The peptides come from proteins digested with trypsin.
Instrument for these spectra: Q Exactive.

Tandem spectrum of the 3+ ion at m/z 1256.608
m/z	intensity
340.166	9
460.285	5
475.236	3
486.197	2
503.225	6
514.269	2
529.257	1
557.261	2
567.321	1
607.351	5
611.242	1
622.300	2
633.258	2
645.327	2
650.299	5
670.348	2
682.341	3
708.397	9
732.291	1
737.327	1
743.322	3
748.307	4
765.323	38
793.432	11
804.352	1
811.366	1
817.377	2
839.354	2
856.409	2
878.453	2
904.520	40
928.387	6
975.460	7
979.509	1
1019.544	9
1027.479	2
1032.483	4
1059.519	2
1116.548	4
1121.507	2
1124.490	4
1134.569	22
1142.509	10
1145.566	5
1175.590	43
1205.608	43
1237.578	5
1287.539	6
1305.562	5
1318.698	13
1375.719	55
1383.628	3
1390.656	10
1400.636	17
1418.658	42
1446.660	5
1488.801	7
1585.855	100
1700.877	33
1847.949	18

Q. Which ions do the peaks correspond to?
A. y4 460.29; y5 +F 607.35; y6 +T 708.40; y8 +PV 904.52; y9 +D 1019.54; y10 +D 1134.57; y11 +A 1205.61; y12 +L 1318.70; y13 +G 1375.72; y14 +L 1488.80; y15 +P 1585.86; y15²⁺ 793.43; y16 +D 1700.88; y17 +F 1847.95; y22²⁺ 1175.59; b7 670.35; b9 +GE 856.41; b11 +GN 1027.48; b12 +D 1142.51; b14 +LY 1418.66; y10-H2O 1116.55; b12-H2O 1124.49; b13-H2O 1237.58; b14-H2O 1400.64; a14 1390.66; internal PGGQ 340.17; internal PGGQY 503.23; internal PLGLAD 567.32; internal PVTFAE 645.33; internal PGGQYF 650.30

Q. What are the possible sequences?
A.
- IN(deam)GLDGVGEGNDLYPGGQYFDPLGLADDPVTFAELK (prob. 85%)
- none of these (prob. 15%)

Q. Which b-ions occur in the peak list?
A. b7, b9, b11, b12 and b14.

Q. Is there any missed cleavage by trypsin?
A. No site was missed.